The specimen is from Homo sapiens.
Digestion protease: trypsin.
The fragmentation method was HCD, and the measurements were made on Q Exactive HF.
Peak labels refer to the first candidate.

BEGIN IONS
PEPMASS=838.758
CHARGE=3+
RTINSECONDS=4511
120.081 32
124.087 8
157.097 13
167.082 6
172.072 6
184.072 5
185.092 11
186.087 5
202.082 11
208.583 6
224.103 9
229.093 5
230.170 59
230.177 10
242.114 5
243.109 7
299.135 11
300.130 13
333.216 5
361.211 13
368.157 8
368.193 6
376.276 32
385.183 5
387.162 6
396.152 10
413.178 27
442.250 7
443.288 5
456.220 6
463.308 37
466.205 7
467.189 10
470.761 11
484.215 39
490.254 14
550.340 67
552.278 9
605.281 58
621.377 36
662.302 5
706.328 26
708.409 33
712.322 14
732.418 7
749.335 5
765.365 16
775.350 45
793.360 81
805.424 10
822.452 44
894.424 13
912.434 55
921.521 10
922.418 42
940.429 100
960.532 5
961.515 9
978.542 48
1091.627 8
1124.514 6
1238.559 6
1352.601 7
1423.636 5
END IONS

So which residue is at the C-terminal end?
K, lysine.

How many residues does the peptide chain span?
A total of 21 residues.

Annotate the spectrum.
Imm-F (120.081), GV internal (157.097), PS-H2O internal (167.082), GN internal (172.072), NS-H2O internal (184.072), PS internal (185.092), NA internal (186.087), NS internal (202.082), PSG-H2O internal (224.103), GGN internal (229.093), tag ion (230.170), PSG internal (242.114), GNA internal (243.109), PSGG internal (299.135), GGNA internal (300.130), a1 (333.216), b1 (361.211), y1 (376.276), PSGGN internal (413.178), y2 (463.308), PSGGNA internal (484.215), b2 (490.254), y3 (550.340), b3 (605.281), y4 (621.377), b4 (706.328), y5 (708.409), a5 (765.365), b5-H2O (775.350), b5 (793.360), y6-NH3 (805.424), y6 (822.452), a6 (912.434), y7 (921.521), b6-H2O (922.418), b6 (940.429), y8-H2O (960.532), y8-NH3 (961.515), y8 (978.542), y9 (1091.627), b8 (1124.514), b10 (1238.559), b11 (1352.601), b12 (1423.636)

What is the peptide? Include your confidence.
[+229.1629]-MEDTSFPSGGNAIGVNSASSK[+229.1629] [near certain, 99%]

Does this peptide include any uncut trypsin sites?
None present.

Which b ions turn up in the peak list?
b1, b2, b3, b4, b5, b6, b8, b10, b11 and b12.

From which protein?
Protein enabled homolog (ENAH, Q8N8S7), residues 407 to 427.